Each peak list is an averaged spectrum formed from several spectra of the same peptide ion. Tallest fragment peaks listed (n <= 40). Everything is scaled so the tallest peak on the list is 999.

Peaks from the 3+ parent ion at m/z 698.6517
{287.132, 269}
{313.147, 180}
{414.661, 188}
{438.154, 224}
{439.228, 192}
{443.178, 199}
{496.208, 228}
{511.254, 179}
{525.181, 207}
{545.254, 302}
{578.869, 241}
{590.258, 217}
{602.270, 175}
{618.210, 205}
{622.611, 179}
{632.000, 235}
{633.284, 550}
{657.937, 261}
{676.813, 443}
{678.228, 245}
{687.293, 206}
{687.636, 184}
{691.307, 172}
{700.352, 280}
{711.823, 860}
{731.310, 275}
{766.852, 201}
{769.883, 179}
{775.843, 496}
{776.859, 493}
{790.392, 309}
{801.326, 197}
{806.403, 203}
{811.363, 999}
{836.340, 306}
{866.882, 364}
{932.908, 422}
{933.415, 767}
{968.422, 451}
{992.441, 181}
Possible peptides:
1. SAADQAQASTLDVDEEC(cam)KR - 0.90
PTMs: carbamidomethylation on C17 | Theoretical neutral mass: 2092.9331 Da | Backbone bonds with an ion: 6 of 18 | Stretches of unproven order: S1-A2, D4-Q5, A8-V13, D14-R19
Peaks accounted for:
836.34: y6
711.82: y12²⁺
775.84: y13²⁺
811.36: y14²⁺
932.91: y16²⁺
968.42: y17²⁺
866.88: y15-NH3²⁺
287.13: int QAS
443.18: int DQAQ
933.42: y16²⁺ 13C

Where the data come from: The sample originates from Zea mays. Which fragmentation method? CID.